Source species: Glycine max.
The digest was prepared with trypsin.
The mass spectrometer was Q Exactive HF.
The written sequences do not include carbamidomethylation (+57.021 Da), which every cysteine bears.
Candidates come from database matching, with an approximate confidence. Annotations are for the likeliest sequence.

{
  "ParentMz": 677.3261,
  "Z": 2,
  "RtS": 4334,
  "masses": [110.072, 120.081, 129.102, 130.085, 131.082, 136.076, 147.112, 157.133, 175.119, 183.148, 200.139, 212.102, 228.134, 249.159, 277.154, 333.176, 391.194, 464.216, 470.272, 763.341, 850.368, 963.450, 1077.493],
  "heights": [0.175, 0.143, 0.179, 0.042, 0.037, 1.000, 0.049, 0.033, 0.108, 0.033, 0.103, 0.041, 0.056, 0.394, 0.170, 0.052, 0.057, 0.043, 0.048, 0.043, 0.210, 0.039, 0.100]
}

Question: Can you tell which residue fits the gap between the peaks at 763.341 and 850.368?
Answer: The separation is 87.027, consistent with serine (S) at residue mass 87.032.

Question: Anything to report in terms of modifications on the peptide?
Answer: No, none to report.

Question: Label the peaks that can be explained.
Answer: 129.102 = y1-H2O, 130.085 = y1-NH3, 136.076 = Y immonium, 147.112 = y1, 200.139 = int(LN-CO), 228.134 = int(LN), 249.159 = a2, 277.154 = b2, 333.176 = y3, 391.194 = b3, 464.216 = y4, 763.341 = y7, 850.368 = y8, 963.450 = y9, 1077.493 = y10

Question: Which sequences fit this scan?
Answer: YLNLSNNAMGEK
Certainty: 99%

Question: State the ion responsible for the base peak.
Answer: m/z 136.076 = Y immonium; the immonium ion of tyrosine.

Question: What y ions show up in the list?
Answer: y1, y3, y4, y7, y8, y9 and y10.

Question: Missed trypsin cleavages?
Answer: No site was missed.

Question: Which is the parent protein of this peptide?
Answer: WPP domain-containing protein (LOC100819800, K7LH21), residues 218 to 229 (shared; other genes: 1).